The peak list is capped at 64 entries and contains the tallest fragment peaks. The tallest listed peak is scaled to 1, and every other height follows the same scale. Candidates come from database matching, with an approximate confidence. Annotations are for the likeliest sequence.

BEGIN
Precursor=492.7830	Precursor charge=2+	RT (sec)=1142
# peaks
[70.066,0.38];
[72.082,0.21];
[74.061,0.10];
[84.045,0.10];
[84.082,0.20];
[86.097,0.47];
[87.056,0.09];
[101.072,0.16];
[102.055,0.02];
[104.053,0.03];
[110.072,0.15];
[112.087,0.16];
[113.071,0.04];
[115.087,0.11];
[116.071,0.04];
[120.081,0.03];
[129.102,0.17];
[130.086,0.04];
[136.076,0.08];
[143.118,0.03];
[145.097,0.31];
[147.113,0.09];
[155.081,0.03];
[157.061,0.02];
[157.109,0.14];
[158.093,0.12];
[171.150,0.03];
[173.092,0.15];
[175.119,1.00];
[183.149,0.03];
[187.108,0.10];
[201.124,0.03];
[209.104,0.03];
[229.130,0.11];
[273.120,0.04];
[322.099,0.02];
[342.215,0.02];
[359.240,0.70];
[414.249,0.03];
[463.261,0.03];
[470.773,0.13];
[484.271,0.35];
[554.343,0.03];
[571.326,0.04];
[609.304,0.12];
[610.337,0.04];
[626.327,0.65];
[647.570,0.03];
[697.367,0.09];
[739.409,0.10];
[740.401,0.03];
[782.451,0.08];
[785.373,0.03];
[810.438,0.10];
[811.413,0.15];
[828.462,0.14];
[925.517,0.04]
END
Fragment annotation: P immonium = 70.066, V immonium = 72.082, T immonium = 74.061, L/I immonium = 86.097, R-NH3 immonium = 112.087, y1-H2O = 157.109, y1-NH3 = 158.093, y1 = 175.119, internal VT = 201.124, y2-NH3 = 229.130, y3-NH3 = 342.215, y3 = 359.240, b4 = 414.249, precursor-NH3++ = 484.271, y5 = 571.326, b6-NH3 = 609.304, b6 = 626.327, b7 = 739.409, a8 = 782.451, b8 = 810.438, y8 = 828.462
Putative peptide: RGVTPDIAR
Confidence in the match: 65%
Could also be: RGVTPDLAR (prob. 35%)
Observed mass: 983.551 Da

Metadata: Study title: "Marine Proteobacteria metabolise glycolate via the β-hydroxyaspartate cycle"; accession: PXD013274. The sample comes from Paracoccus denitrificans PD1222. The sample: strain: PD1222; material: cells; time: mid-exponential phase; extract: SDS lysate, tryptic peptides (SP3). The digesting enzyme was trypsin. Which instrument? Q Exactive.